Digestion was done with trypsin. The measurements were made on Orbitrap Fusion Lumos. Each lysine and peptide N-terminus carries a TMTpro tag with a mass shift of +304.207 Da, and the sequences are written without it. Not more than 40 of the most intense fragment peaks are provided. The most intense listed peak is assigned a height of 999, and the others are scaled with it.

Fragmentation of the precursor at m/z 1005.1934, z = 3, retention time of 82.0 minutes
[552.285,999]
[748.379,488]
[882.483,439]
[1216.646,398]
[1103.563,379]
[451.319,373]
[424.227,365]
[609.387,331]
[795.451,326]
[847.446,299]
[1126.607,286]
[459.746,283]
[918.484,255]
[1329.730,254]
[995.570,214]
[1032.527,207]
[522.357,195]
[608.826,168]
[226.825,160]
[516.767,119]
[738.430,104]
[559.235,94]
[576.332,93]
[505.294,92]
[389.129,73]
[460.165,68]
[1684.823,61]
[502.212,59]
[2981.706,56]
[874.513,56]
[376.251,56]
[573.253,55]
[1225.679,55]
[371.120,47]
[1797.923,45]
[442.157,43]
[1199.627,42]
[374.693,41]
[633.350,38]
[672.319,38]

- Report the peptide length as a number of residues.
  25 amino acid residues.

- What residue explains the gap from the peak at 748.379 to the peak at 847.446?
  The residue matching the gap of 99.067 is valine (V), residue mass 99.068.

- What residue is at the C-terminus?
  It is lysine (K).

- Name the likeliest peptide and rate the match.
  AEAGDVANAILDGTDAVMLSGESAK (confident)

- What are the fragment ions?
  748.379 -> b5; 882.483 -> y6; 1216.646 -> b10; 1103.563 -> b9; 451.319 -> y1; 609.387 -> y3; 795.451 -> y5; 847.446 -> b6; 1126.607 -> y8; 918.484 -> b7; 1329.730 -> b11; 995.570 -> y7; 1032.527 -> b8; 522.357 -> y2; 738.430 -> y4; 576.332 -> b3; 505.294 -> b2; 389.129 -> int(DGTD); 1684.823 -> y14; 376.251 -> b1; 1225.679 -> y9; 1797.923 -> y15; 1199.627 -> b10-NH3; 633.350 -> b4